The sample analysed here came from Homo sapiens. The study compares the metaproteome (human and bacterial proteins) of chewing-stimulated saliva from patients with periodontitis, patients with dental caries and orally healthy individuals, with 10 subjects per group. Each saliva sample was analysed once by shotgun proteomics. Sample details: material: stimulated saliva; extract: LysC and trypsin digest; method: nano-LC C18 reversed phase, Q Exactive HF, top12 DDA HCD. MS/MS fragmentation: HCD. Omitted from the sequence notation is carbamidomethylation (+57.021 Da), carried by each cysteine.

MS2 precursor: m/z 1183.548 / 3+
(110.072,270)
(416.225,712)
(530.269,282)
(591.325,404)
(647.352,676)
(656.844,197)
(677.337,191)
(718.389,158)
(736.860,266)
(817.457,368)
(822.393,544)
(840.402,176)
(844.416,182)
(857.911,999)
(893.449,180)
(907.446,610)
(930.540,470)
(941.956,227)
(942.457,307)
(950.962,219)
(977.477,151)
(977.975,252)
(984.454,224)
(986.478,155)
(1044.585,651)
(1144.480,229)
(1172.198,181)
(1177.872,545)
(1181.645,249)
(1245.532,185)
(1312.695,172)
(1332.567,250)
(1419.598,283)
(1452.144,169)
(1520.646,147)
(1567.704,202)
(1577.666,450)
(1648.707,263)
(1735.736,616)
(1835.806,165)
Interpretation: RIYVDAVINHMCGNAVSAGTSSTCGSYFNPGSR
How sure: 99%
Chemical formula: C148H230N46O50S3; Precursor neutral mass: 3547.622 Da; Stretches of unproven order: R1-D5, G13-N14, G25-S26, P30-R33
Peak annotations:
(110.072,270) = imm. H
(416.225,712) = y4
(530.269,282) = y5
(591.325,404) = b10 2+
(647.352,676) = b5
(656.844,197) = b11 2+
(677.337,191) = y6
(718.389,158) = b6
(736.860,266) = b12 2+
(817.457,368) = b7
(822.393,544) = b14 2+
(840.402,176) = y7
(844.416,182) = ?
(857.911,999) = b15 2+
(893.449,180) = ?
(907.446,610) = b16 2+
(930.540,470) = b8
(941.956,227) = b17-H2O 2+
(942.457,307) = b17-NH3 2+
(950.962,219) = b17 2+
(977.477,151) = b18-H2O 2+
(977.975,252) = b18-NH3 2+
(984.454,224) = y9
(986.478,155) = b18 2+
(1044.585,651) = b9
(1144.480,229) = y10
(1172.198,181) = ?
(1177.872,545) = precursor-NH3 3+
(1181.645,249) = b10
(1245.532,185) = y11
(1312.695,172) = b11
(1332.567,250) = y12
(1419.598,283) = y13
(1452.144,169) = ?
(1520.646,147) = y14
(1567.704,202) = ?
(1577.666,450) = y15
(1648.707,263) = y16
(1735.736,616) = y17
(1835.806,165) = ?